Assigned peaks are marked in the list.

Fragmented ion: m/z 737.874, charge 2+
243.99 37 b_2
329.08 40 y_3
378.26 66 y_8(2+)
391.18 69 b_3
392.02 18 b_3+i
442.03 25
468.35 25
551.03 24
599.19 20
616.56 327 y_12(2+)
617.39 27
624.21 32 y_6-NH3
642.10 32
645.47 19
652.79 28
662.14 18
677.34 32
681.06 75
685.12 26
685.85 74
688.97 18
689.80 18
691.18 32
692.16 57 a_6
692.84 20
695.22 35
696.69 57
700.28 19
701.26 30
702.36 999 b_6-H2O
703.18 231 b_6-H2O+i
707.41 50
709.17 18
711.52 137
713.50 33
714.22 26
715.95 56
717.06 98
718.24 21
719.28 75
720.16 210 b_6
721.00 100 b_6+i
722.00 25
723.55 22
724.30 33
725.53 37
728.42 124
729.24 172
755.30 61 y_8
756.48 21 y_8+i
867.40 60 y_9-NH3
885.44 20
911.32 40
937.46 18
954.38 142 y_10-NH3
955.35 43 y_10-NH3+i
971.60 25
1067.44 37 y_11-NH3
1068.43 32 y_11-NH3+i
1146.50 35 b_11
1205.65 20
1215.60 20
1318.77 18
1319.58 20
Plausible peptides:
1) (+57.02)-GEFLSEGGGVRGPR (35%)

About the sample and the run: Digested with trypsin. The spectra were recorded with CID fragmentation. Fragment tolerance: 0.5 m/z.